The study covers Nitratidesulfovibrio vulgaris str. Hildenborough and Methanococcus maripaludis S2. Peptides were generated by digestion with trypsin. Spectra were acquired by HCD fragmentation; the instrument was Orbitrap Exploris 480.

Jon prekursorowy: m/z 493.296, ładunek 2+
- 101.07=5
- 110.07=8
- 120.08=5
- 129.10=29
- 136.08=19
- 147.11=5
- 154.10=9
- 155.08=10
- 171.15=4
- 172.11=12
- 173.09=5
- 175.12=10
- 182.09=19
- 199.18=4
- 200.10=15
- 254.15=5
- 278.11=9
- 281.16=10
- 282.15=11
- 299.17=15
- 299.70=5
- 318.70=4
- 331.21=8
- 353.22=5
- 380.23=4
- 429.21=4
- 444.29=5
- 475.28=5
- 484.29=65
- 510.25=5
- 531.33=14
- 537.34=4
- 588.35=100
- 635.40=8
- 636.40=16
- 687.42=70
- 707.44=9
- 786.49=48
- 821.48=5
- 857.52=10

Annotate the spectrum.
175.12,y1
331.21,y3
444.29,y4
531.33,y5
588.35,y6
687.42,y7
786.49,y8
857.52,y9
200.10,b2
299.17,b3
182.09,b2-H2O
281.16,b3-H2O
282.15,b3-NH3
380.23,b4-H2O
101.07,a1
172.11,a2
484.29,precursor-H2O^2+

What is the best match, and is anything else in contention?
QAVVGSIGVR 99%

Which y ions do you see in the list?
y1, y3, y4, y5, y6, y7, y8 and y9.

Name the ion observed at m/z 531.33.
That's y5 at m/z 531.33, in other words the last 5 residues (SIGVR), charge 1+.

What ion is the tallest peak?
The peak at m/z 588.35 is the ion y6, which here means the last 6 residues (GSIGVR), charge 1+.